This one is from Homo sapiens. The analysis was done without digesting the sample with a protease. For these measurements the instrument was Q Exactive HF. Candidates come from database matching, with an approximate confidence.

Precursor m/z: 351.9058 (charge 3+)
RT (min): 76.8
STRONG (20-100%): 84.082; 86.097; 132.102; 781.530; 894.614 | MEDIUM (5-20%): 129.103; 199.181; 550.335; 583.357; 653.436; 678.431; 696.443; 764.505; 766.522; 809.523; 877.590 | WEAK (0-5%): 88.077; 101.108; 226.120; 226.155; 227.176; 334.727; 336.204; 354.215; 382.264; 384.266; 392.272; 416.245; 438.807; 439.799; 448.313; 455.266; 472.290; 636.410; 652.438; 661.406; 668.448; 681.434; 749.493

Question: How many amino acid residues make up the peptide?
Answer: Its length is 9 residues.

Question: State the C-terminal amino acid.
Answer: L/I, that is, leucine or isoleucine.

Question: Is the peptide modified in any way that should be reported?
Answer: No, none to report.

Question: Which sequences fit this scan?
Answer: KPQTKLLIL [99%]

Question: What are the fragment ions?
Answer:
  84.082 imm(K-NH3)
  86.097 imm(L/I)
  101.108 a1+
  132.102 y1+
  226.120 int(PQ)
  226.155 b2+
  227.176 y2-H2O+
  336.204 b3-H2O+
  354.215 b3+
  455.266 b4+
  583.357 b5+
  668.448 a6+
  678.431 b6-H2O+
  681.434 int(PQTKLL)
  696.443 b6+
  781.530 a7+
  809.523 b7+